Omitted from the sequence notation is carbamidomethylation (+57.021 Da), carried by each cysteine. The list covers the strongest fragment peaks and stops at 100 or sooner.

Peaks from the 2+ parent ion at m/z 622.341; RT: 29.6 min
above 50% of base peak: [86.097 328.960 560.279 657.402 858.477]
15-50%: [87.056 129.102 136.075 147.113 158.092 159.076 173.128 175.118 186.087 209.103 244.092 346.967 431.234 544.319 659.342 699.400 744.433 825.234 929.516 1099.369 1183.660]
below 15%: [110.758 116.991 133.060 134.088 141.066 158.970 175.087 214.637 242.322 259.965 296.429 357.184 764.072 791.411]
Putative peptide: LSNANSIIQQR [99%]
Molecular formula: C51H90N18O18
Monoisotopic mass: 1242.6680 Da
Intensity explained: 40%
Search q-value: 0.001
Protein match: Uncharacterized protein (GSPATT00026494001, A0EFT0)
Protein positions: 502-512
Organism: Paramecium tetraurelia
Precursor neutral mass: 1242.667 Da
Marked peaks:
imm(L/I) 86.10
imm(N) 87.06
y1-NH3 158.09
a2 173.13
y1 175.12
y3 431.23
y4 544.32
y5 657.40
y6 744.43
y7 858.48
y8 929.52

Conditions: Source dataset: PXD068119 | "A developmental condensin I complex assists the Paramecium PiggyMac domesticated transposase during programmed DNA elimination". The biological material was derived from Paramecium tetraurelia. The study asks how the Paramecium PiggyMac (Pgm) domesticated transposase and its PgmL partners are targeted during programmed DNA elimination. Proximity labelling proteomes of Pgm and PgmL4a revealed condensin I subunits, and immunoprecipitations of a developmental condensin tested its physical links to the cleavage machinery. Cleavage enzyme: trypsin. The measurements were made on timsTOF Pro 2.